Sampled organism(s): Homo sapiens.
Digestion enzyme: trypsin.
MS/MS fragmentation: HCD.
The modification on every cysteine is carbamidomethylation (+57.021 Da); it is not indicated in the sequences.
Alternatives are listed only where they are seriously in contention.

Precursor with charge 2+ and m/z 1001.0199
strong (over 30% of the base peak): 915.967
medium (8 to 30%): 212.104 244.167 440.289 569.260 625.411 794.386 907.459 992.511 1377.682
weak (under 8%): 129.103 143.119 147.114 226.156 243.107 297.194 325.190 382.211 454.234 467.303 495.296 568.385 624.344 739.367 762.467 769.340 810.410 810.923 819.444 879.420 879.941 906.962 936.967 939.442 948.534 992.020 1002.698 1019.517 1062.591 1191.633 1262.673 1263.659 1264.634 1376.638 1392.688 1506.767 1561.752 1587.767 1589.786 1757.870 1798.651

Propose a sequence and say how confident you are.
GIPNIEDAENWHGKPVPK
Match confidence: very high, 99%

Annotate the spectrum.
147.114 is y1, 244.167 is y2, 440.289 is y4, 568.385 is y5, 625.411 is y6, 762.467 is y7, 1062.591 is y9, 1191.633 is y10, 1262.673 is y11, 915.967 is y16^2, 382.211 is b4, 495.296 is b5, 624.344 is b6, 739.367 is b7, 810.410 is b8, 939.442 is b9, 1376.638 is b12, 1561.752 is b14, 1757.870 is b16, 129.103 is y1-18, 226.156 is y2-18, 906.962 is y16-18^2, 907.459 is y16-17^2, 143.119 is a2, 467.303 is a5, 992.020 is precursor-18^2, 992.511 is precursor-17^2, 212.104 is internal-PN, 325.190 is internal-IPN, 454.234 is internal-PNIE, 569.260 is internal-PNIED

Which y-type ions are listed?
y1, y2, y4, y5, y6, y7, y9, y10, y11 and y16.

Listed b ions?
b4, b5, b6, b7, b8, b9, b12, b14 and b16.